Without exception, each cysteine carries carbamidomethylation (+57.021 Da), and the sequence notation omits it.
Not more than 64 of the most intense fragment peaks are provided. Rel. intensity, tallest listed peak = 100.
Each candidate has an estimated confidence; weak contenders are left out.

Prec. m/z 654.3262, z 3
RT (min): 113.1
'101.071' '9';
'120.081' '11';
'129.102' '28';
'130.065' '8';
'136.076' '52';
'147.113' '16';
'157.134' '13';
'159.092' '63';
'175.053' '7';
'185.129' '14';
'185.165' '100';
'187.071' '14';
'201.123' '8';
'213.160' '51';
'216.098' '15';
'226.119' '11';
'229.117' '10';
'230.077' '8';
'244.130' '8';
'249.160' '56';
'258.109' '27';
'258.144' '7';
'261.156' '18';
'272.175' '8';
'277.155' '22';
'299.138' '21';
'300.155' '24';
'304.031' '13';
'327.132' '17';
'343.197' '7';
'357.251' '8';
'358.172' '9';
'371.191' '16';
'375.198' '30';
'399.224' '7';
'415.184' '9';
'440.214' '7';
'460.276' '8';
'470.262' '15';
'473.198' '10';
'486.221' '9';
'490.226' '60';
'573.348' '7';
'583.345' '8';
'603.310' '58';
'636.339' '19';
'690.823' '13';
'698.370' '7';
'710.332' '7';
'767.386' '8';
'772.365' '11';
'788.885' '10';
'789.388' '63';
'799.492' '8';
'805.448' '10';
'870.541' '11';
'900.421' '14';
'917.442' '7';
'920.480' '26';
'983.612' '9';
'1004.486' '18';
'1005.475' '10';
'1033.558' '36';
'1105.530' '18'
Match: VLADALDSATSQWLDNNK, 99%
Modified residues: none
Calculated mass: 1959.9538 Da
Backbone bonds with an ion: 14 of 17
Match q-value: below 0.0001
Neutral mass: 1959.957 Da
Order taken from the database: V1-L2, A3-D4, S8-A9
Explained peaks:
imm. Q 101.071
y1-H2O 129.102
y1 147.113
int LA-CO 157.134
imm. W 159.092
int LA 185.129
a2 185.165
int AD 187.071
int LD-CO 201.123
b2 213.160
int SQ 216.098
int LD 229.117
int DN 230.077
y2-NH3 244.130
int ADA 258.109
y2 261.156
int LAD 300.155
y3-NH3 358.172
int LADA 371.191
y3 375.198
b4 399.224
int DALD 415.184
b5 470.262
y4-NH3 473.198
y4 490.226
b6 583.345
y5 603.310
b7 698.370
b8-H2O 767.386
y6-NH3 772.365
y6 789.388
y7-NH3 900.421
y7 917.442
y8 1004.486
y9 1105.530

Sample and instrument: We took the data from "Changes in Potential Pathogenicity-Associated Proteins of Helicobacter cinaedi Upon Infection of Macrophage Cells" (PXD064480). Sample origin: Helicobacter cinaedi CCUG 18818 = ATCC BAA-847. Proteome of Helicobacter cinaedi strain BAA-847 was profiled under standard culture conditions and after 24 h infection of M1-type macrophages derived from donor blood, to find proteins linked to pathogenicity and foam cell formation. Experimental condition: strain: ATCC BAA-847. Digested with trypsin. The peptides were measured on Q Exactive HF.